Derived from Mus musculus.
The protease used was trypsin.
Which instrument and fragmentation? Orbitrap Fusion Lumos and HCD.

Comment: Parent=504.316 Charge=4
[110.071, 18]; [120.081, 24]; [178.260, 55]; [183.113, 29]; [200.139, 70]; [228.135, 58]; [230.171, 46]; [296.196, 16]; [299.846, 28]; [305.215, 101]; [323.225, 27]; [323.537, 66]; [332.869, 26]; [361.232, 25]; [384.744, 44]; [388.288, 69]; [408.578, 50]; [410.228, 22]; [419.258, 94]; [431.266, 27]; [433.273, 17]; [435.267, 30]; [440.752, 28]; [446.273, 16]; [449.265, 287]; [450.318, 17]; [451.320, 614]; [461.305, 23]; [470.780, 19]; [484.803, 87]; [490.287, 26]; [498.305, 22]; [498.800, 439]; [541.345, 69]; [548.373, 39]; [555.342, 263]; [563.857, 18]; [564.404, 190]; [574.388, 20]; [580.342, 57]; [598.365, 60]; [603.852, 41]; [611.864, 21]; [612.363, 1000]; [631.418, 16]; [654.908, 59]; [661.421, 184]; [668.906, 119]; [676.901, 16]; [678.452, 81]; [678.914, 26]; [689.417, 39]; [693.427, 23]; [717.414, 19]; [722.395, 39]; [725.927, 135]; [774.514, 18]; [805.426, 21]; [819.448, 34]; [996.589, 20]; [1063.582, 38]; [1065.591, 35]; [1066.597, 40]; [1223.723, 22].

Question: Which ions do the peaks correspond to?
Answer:
b(8)^2 612.363
y(1) 451.320
b(6)^2 498.800
b(5)^2 449.265
b(7)^2 555.342
y(2) 564.404
y(3)-NH3 661.421
b(10)^2 725.927
b(9)^2 668.906
cleaved tag 305.215
y(3) 678.452
int(IN-CO) 200.139
int(IN) 228.135
b(8)^3 408.578
b(4)^2 384.744
b(8)-NH3^2 603.852
b(5)-NH3^2 440.752
b(5)^3 299.846
b(6)-NH3^2 490.287
b(6)^3 332.869
b(8) 1223.723
b(6) 996.589
b(10)-NH3^2 717.414
immonium H 110.071
b(9)^3 446.273
b(3) 631.418

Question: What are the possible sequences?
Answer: [TMTpro]-GIRHEVININLK[TMTpro]
Reliability: 99%
Could also be: none close